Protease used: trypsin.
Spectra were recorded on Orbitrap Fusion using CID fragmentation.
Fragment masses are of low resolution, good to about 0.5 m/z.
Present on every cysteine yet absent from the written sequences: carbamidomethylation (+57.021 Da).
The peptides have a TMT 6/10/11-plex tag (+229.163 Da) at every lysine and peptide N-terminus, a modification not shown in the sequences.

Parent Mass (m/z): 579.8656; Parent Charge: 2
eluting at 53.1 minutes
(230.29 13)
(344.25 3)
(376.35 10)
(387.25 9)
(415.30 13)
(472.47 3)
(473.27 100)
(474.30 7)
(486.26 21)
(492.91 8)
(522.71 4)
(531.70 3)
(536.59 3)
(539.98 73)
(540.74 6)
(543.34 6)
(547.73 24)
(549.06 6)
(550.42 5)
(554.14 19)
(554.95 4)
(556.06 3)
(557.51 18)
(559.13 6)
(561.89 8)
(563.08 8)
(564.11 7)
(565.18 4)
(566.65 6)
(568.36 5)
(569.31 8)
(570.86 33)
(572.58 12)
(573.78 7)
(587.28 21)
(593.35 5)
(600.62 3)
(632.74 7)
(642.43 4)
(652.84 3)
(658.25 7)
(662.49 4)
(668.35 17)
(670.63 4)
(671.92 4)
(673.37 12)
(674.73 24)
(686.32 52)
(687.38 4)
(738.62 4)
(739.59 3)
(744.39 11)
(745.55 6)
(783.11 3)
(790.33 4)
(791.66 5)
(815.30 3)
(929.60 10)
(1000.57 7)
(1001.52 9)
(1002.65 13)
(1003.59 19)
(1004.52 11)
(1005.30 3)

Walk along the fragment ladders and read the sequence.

Precursor at m/z 579.8656 and 2+, hence neutral mass 1157.717 Da.

y ladder, starting at 19.018 for water plus a proton, read from the C-terminus:
y1 376.35: +357.33 = K(+229.16)
y2 473.27: +96.92 = P
y4 673.37: +200.10 = possibly A + E, or L/I + S, or T + V
y5 744.39: +71.02 = A
Whole peptide (MH+) minus the last y ion: 414.33 = possibly A + N, or G + Q, after taking off the terminal +229.16

b ladder, read from the N-terminal end, beginning with a proton (1.007):
b? 344.25: +343.24 = a gap consistent with N, or G + G, after taking off the terminal +229.16
b? 415.30: +71.05 = A
b? 486.26: +70.96 = A
b? 587.28: +101.02 = T
b? 686.32: +99.04 = V
Delta (MH+ - H2O - last b): 454.39 = possibly K(+229.16) + P

Result: {343.24}AATVPK, incomplete where a mass is shown.

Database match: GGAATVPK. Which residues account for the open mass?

(+229.16)-GG accounts for the 343.24 gap (calc. 343.206).
Calculated mass 1157.717 Da; observed 1157.717 Da.

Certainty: firm, 99%
Fragment assignments: 376.35 y1 | 473.27 y2 | 673.37 y4 | 744.39 y5 | 344.25 b2 | 415.30 b3 | 486.26 b4 | 587.28 b5 | 686.32 b6 | 569.31 b5-H2O | 668.35 b6-H2O | 387.25 a3 | 570.86 parent-H2O²⁺ | 474.30 y2 iso1 | 687.38 b6 iso1 | 745.55 y5 iso1